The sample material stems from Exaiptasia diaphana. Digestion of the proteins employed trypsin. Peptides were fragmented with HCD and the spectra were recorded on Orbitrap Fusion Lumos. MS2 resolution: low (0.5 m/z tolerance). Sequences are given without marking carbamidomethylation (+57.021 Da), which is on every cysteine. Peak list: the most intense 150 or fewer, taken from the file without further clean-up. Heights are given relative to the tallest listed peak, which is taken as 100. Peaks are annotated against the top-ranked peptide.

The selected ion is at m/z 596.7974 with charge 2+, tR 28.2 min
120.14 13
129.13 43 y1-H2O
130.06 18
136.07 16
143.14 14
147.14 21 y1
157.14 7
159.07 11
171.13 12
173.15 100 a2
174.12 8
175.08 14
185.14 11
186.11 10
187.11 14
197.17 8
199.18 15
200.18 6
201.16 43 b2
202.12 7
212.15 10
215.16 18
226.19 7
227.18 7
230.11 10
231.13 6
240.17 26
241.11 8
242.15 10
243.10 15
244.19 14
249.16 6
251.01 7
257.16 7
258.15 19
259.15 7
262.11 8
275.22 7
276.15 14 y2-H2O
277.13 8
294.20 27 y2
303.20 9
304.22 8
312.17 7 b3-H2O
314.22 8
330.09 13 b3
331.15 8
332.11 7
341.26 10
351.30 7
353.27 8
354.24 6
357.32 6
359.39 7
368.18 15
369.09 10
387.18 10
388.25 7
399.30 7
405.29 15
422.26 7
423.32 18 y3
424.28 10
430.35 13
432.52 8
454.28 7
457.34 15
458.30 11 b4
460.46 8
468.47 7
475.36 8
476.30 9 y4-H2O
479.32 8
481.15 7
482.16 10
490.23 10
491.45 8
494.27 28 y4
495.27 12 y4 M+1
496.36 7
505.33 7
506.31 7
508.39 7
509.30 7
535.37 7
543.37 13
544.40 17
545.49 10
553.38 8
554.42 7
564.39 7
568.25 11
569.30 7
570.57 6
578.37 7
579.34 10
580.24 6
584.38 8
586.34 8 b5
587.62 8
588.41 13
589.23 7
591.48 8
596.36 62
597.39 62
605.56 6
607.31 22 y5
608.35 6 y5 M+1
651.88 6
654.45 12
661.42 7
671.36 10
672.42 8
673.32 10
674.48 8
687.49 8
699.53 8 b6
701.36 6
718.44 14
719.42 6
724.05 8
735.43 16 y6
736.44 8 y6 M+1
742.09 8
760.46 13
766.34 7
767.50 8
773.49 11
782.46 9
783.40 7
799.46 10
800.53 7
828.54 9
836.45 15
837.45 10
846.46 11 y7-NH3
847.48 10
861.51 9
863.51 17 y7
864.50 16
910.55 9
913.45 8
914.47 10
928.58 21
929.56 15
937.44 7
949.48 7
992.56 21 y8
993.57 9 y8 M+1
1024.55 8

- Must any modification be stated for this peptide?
  Yes, the peptide bears oxidation on M9.

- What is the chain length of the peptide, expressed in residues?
  Its length is 10 residues.

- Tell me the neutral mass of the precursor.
  From (m/z − 1.00728) × 2 we get 1191.580 Da.

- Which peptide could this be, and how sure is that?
  SLEQQLAEM(+15.99)K
Confidence in the match: very strong, 99%

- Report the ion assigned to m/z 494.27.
  m/z 494.27 is assigned as y4, that is, the last 4 residues (AEMK), charge 1+.

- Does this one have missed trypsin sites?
  No missed cleavages.